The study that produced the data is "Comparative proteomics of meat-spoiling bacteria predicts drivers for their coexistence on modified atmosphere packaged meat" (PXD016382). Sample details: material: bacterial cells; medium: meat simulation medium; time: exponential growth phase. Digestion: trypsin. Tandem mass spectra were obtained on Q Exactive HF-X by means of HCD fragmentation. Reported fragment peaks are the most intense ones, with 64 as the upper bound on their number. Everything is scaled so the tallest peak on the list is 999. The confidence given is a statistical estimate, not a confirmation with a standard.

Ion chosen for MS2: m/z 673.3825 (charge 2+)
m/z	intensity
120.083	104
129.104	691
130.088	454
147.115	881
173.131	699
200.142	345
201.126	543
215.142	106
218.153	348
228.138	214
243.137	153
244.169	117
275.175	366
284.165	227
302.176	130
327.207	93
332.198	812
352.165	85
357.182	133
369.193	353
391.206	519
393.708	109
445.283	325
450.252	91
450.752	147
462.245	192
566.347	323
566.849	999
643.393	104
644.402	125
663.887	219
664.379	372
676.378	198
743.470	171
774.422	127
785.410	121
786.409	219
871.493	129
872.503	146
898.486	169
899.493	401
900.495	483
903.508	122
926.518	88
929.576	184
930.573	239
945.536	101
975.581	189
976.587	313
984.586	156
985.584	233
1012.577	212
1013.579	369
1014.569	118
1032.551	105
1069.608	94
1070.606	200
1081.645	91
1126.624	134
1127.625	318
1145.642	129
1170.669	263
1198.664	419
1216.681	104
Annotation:
y1	147.115
y3	391.206
y4	462.245
y6	676.378
y8	903.508
y9	1032.551
y10	1145.642
b2	201.126
y1-H2O	129.104
y1-NH3	130.088
y3-CH4SO	327.207
y10-CH4SO	1081.645
y10-H2O	1127.625
a2	173.131
p-H2O^2	664.379
internal-LEN	357.182
Match: TVLENITLAPM(+15.99)K
Est. probability: 0.99
PTMs: oxidation on M11 | Chemical formula: C59H104N14O19S | Calculated mass: 1344.7323 Da | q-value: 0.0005 | Observed mass: 1344.750 Da | Stretches of unproven order: T1-V2, N5-I6, T7-L8, P10-M11